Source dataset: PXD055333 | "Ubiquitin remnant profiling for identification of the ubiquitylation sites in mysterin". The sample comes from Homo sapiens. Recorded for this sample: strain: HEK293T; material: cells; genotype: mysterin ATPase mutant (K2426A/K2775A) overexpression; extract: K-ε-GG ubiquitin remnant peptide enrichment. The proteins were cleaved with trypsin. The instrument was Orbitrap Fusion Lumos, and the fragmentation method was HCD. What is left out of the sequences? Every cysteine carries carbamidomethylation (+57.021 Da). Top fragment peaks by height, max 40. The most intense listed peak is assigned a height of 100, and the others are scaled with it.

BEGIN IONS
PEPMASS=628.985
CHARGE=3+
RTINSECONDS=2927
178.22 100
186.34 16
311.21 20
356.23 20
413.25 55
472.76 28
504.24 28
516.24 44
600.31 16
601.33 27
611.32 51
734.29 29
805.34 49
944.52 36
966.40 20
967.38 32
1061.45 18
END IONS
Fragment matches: 504.24 (y4) | 734.29 (y6) | 805.34 (y7) | 1061.45 (y9) | 356.23 (b2)
Matches:
1. K(gg)IQVLQQQADDAEER | 0.90
Cleavages seen: 5 of 14
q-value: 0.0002
Measured neutral mass: 1883.933 Da
Residues whose order the peaks leave open: K1-I2, Q3-Q6, A12-R15